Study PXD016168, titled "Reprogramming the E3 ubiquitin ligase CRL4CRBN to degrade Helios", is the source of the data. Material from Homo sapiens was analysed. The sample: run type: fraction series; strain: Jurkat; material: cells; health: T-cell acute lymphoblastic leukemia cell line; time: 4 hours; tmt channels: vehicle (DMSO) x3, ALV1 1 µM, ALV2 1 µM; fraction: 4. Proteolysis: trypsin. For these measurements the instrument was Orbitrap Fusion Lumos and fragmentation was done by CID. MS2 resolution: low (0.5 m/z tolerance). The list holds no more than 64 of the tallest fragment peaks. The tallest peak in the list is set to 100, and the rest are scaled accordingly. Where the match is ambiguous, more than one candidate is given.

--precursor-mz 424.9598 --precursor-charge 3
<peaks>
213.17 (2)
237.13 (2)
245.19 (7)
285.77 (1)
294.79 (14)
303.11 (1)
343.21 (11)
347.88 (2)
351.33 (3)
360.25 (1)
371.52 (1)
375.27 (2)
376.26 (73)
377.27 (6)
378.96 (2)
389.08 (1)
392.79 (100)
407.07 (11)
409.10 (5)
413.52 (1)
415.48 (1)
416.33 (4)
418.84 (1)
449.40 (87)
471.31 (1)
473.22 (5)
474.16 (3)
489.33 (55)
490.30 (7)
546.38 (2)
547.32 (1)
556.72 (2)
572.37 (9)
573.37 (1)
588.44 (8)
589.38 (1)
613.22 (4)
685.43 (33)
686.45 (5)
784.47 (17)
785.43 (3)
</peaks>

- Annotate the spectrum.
  376.26 [y1 +K[+229.1629]], 489.33 [y2 +L], 245.19 [y2^2+], 588.44 [y3 +V], 294.79 [y3^2+], 351.33 [y4^2+ +I], 572.37 [b4], 685.43 [b5 +I], 784.47 [b6 +V], 392.79 [b6^2+], 449.40 [b7^2+ +L], 473.22 [a3], 343.21 [b1 or b5^2+], 377.27 [y1 13C], 490.30 [y2 13C], 573.37 [b4 13C], 589.38 [y3 13C], 686.45 [b5 13C], 785.43 [b6 13C]

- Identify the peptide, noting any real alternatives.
  1. [+229.1629]-LSAAIVLK[+229.1629] (near certain, 98%)